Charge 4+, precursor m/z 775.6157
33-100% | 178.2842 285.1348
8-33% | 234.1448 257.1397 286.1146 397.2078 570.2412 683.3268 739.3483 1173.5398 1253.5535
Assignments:
234.14 y2+
397.21 y3+
1173.54 y10+
285.13 b2+
570.24 b5+
683.33 b6+
257.14 a2+
286.11 int(NGN)
Putative IDs:
1. FHNGNLPLHENGM[Oxidation]QIHAYNGDEVVYSK	90%
Chemical formula: C136H199N39O43S
Precursor mass error: +1.0 ppm
Explained intensity: 65%
Bonds covered: 6 of 26
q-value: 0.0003
Protein match: L-serine dehydratase 1 (sdaA, P16095)
Location: 115-141

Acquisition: The biological source of the sample is Escherichia coli. The study develops and validates false-discovery-rate estimation for protein-protein interactions identified by crosslinking mass spectrometry in E. coli. In this dataset, complexes affinity-purified from E. coli K12 strains with endogenously SPA-tagged RpoB, NusG or YacL were crosslinked with the photoactivatable crosslinker sulfo-SDA. Crosslinked peptides were separated by size exclusion and acquired per fraction in duplicate injections to map the binding site of YacL on RNA polymerase. Sample conditions: run type: fraction series; strain: K12; material: affinity pull-down eluate from cell lysate; genotype: SPA-tagged nusG; treatment: anti-FLAG pull-down, bait NusG; extract: sulfo-SDA crosslinked tryptic peptides, peptide size exclusion fraction; fraction: SEC fraction 07. Proteolytic enzyme: trypsin. These spectra were measured on Orbitrap Fusion Lumos.